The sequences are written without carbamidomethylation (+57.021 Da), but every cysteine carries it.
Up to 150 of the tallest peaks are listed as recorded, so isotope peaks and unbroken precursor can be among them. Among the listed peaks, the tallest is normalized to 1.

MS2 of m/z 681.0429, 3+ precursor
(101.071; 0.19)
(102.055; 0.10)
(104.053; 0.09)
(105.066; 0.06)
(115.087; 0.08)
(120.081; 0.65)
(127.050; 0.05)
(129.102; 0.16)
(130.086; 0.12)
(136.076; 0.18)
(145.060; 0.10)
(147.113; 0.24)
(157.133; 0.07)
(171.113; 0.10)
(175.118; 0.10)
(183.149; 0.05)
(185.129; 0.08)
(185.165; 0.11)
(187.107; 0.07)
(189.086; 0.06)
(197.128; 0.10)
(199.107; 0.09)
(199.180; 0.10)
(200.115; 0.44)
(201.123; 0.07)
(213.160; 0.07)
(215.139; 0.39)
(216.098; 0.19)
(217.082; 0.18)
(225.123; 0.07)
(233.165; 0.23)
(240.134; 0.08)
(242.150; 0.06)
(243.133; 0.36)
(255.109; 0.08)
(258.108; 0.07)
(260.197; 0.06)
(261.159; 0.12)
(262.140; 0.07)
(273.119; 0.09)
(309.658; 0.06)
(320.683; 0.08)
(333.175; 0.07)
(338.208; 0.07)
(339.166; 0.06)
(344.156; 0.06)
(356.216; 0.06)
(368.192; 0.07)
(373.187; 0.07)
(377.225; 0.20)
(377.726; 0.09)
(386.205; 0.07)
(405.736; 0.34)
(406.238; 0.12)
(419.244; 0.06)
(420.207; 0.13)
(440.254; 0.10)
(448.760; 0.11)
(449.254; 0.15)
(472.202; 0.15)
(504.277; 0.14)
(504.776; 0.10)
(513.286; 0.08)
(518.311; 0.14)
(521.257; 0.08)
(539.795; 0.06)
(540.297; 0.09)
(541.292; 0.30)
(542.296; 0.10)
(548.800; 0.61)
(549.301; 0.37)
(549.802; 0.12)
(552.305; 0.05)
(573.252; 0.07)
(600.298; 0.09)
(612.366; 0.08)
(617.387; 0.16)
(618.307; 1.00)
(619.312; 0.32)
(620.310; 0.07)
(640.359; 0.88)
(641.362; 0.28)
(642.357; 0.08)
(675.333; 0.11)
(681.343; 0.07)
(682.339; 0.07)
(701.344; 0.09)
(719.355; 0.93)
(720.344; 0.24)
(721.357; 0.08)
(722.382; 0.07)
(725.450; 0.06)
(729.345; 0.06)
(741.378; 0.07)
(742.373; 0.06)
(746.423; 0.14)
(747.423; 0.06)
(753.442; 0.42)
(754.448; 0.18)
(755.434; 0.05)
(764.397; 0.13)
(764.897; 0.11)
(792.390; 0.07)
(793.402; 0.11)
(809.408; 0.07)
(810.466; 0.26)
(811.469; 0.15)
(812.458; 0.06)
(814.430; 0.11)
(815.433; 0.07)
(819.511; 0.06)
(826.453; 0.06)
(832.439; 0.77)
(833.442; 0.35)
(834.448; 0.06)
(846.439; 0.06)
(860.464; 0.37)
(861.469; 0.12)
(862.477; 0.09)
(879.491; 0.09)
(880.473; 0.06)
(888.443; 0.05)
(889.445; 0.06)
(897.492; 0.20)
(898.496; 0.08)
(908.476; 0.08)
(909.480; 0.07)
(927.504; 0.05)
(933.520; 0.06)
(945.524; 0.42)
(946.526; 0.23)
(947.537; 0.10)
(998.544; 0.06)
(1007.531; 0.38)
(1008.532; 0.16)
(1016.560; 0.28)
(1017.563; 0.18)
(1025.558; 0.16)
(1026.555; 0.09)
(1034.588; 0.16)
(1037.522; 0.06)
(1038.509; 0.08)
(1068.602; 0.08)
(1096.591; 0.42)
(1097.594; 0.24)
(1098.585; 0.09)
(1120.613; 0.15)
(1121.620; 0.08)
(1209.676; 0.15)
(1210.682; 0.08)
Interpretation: [Carbamyl]-RPLMVLGSQALLTPTSADK, 99%
PTMs: carbamylation on the N-terminus
Theoretical neutral mass: 2040.1038 Da
Precursor error: +1.5 ppm
Matched intensity: 66%
Protein: 2-hydroxyacyl-CoA lyase 2 (ILVBL, A1L0T0)
Species: Homo sapiens
Neutral mass: 2040.107 Da
Identified fragments: 101.07 [imm(Q)], 104.05 [imm(M)], 127.05 [int GS-18], 129.10 [y1-18], 130.09 [y1-17], 145.06 [int GS], 147.11 [y1], 157.13 [int AL-28], 171.11 [int LG], 185.13 [int AL], 185.17 [int VL-28], 189.09 [int TS], 197.13 [int LT-18], 199.11 [int TP], 200.12 [b1], 213.16 [int VL], 215.14 [int LT], 216.10 [int SQ], 255.11 [int GSQ-18], 262.14 [y2], 273.12 [int GSQ], 309.66 [y6^2+], 320.68 [b5^2+], 333.18 [y3], 344.16 [int GSQA], 377.23 [b6^2+], 377.73 [b6^2+ 13C], 386.21 [int LGSQ], 405.74 [b7^2+], 406.24 [b7^2+ 13C], 420.21 [y4], 449.25 [b8^2+], 472.20 [int PTSAD], 504.28 [b9-18^2+], 504.78 [b9-18^2+ 13C], 513.29 [b9^2+], 521.26 [y5], 539.80 [b10-18^2+], 541.29 [b4], 542.30 [b4 13C], 548.80 [b10^2+], 549.30 [b10^2+ 13C], 549.80 [b10^2+ 13C2], 600.30 [y6-18], 612.37 [a5], 618.31 [y6], 619.31 [y6 13C], 620.31 [y6 13C2], 640.36 [b5], 641.36 [b5 13C], 701.34 [y7-18], 719.36 [y7], 725.45 [a6], 753.44 [b6], 754.45 [b6 13C], 810.47 [b7], 811.47 [b7 13C], 814.43 [y8-18], 815.43 [y8-18 13C], 832.44 [y8], 833.44 [y8 13C], 834.45 [y8 13C2], 879.49 [b8-18], 880.47 [b8-17], 897.49 [b8], 898.50 [b8 13C], 945.52 [y9], 946.53 [y9 13C], 947.54 [y9 13C2], 998.54 [y10-18], 1016.56 [y10], 1017.56 [y10 13C], 1025.56 [b9], 1026.56 [b9 13C], 1068.60 [a10], 1096.59 [b10], 1097.59 [b10 13C], 1209.68 [b11], 1210.68 [b11 13C]

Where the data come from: Sample species: Homo sapiens. Experimental condition: material: cell line; strain: SNU119. Protease for the digest: trypsin. Peptide fragmentation: HCD.